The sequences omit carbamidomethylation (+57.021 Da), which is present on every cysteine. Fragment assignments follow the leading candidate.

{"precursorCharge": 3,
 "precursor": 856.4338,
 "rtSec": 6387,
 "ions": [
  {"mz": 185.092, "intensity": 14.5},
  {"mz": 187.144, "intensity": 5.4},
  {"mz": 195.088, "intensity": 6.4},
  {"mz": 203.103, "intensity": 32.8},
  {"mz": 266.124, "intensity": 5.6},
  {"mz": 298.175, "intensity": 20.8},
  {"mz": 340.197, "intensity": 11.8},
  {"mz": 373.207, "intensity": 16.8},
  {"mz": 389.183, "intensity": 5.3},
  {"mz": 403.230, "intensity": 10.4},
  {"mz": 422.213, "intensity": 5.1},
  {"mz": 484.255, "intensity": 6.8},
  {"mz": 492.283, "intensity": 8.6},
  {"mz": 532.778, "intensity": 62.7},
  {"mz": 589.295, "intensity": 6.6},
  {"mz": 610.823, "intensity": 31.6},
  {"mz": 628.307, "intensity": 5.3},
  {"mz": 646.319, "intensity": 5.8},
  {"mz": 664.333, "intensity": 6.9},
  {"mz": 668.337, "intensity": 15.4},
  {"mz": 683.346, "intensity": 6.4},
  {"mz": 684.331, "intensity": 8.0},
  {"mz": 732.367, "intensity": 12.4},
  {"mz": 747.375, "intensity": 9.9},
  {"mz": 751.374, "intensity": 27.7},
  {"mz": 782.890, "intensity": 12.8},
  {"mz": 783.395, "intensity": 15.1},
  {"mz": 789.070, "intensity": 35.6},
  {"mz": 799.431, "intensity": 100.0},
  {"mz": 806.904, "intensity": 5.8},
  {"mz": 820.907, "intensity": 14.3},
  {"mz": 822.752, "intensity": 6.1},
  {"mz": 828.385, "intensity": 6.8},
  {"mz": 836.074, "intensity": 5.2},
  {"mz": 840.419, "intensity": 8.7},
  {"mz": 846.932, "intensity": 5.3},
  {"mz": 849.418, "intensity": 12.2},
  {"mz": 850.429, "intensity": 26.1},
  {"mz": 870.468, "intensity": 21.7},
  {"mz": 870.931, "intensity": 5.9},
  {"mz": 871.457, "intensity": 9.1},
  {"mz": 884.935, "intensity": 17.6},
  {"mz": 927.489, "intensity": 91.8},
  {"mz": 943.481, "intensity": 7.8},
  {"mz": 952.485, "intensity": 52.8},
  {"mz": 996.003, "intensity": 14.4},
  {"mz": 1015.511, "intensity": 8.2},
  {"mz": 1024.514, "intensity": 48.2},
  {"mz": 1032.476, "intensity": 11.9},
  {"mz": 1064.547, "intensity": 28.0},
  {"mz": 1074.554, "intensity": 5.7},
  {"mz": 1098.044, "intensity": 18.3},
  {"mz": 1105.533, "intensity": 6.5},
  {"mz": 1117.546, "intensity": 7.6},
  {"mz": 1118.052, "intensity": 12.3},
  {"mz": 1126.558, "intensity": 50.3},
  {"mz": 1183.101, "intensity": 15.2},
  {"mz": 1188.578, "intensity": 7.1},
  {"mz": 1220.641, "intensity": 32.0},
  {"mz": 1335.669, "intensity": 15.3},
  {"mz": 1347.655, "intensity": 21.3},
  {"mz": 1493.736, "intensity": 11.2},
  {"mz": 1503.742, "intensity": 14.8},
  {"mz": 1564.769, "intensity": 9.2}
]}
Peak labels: 403.230 [y3 +VER] | 589.295 [y5 +GE] | 799.431 [y7 +PL] | 870.468 [y8 +A] | 927.489 [y9 +G] | 1064.547 [y10 +H] | 532.778 [y10^2] | 1220.641 [y12 +GV] | 610.823 [y12^2] | 1335.669 [y13 +N(+0.98)] | 668.337 [y13^2] | 1493.736 [y15 +GT] | 747.375 [y15^2] | 1564.769 [y16 +A] | 782.890 [y16^2] | 846.932 [y17^2 +K] | 952.485 [y19^2 +PN] | 996.003 [y20^2 +S] | 1024.514 [y21^2 +G] | 1098.044 [y22^2 +F] | 1126.558 [y23^2 +G] | 751.374 [y23^3] | 1183.101 [y24^2 +I] | 789.070 [y24^3] | 822.752 [y25^3 +T] | 203.103 [b2 +TT] | 373.207 [b4 +IG] | 664.333 [b7 +FGS] | 1074.554 [b11] | 1347.655 [b14 +GTN(+0.98)] | 1503.742 [b16 +GV] | 820.907 [b17^2 +H] | 849.418 [b18^2 +G] | 884.935 [b19^2 +A] | 943.481 [y19-18^2] | 1015.511 [y21-18^2] | 1117.546 [y23-18^2] | 1118.052 [y23-17^2] | 185.092 [b2-18] | 298.175 [b3-18] | 646.319 [b7-18] | 840.419 [b18-18^2] | 1188.578 [b25-17^2] | 850.429 [precursor-18^3] | 195.088 [internal HG] | 266.124 [internal HGA] | 340.197 [internal PNK] | 389.183 [internal FGSP] | 783.395 [y16^2 M+1]
Interpretation: TTIGFGSPNKAGTN(+0.98)GVHGAPLGEVER
How sure: 99%
Modifications: deamidation on N14
Calculated mass: 2566.2776 Da
Precursor mass error: +0.8 ppm
Intensity explained: 90%
Species: Staphylococcus aureus
Precursor neutral mass: 2566.280 Da
Order taken from the database: P8-N9, G12-T13, G15-V16, P20-L21, G22-E23, V24-R26

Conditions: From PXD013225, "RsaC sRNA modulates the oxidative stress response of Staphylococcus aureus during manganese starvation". Species of origin: Staphylococcus aureus. The study examines how the atypical small RNA RsaC of Staphylococcus aureus controls the oxidative stress response, manganese import and nutritional immunity. Label-free proteomics compared cytoplasmic proteins of tested strains grown for 6 h in BHI or in manganese-depleted (chelex-treated) BHI with or without added MnCl2. Sample conditions: material: cytoplasmic proteins; method: label-free nanoLC-MS/MS. Digestion was done with trypsin.